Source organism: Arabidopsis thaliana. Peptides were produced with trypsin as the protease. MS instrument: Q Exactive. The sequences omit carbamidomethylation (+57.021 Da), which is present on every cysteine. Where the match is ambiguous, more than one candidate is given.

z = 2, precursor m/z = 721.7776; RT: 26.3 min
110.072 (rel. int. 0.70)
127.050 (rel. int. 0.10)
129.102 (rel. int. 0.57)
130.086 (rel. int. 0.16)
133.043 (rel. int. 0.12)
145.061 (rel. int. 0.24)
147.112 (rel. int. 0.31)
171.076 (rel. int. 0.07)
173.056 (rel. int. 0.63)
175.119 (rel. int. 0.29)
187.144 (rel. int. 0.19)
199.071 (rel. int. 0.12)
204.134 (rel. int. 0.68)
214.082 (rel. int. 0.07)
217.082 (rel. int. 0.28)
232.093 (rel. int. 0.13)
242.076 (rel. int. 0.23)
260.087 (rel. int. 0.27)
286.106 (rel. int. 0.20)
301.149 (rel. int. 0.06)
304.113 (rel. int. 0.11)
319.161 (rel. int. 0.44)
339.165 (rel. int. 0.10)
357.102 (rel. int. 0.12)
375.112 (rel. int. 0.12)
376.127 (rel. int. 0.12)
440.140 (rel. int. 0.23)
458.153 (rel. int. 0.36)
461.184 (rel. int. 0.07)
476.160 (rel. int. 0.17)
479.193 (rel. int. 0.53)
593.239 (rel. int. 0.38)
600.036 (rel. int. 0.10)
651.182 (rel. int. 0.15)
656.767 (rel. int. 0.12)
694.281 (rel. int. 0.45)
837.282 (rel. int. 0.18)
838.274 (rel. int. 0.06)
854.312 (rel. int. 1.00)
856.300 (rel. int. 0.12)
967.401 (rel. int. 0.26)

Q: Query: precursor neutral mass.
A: The value is 1441.541 Da, the product of (m/z − 1.00728) and 2.

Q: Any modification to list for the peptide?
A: Yes, the peptide bears deamidation on N11.

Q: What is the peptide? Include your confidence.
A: DGSDTICTNCN(deam)GK
P(correct): 99%

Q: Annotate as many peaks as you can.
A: 147.11 y1, 204.13 y2, 319.16 y3, 479.19 y4, 593.24 y5, 694.28 y6, 854.31 y7, 967.40 y8, 173.06 b2, 260.09 b3, 375.11 b4, 476.16 b5, 129.10 y1-H2O, 130.09 y1-NH3, 301.15 y3-H2O, 461.18 y4-H2O, 837.28 y7-NH3, 242.08 b3-H2O, 357.10 b4-H2O, 458.15 b5-H2O, 145.06 a2, 232.09 a3, 199.07 int(DT-H2O), 217.08 int(DT), 304.11 int(SDT), 376.13 int(CTN), 133.04 immonium C(cam)

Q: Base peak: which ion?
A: m/z 854.312 is due to y7, that is, the last 7 residues (CTNCNGK), charge 1+.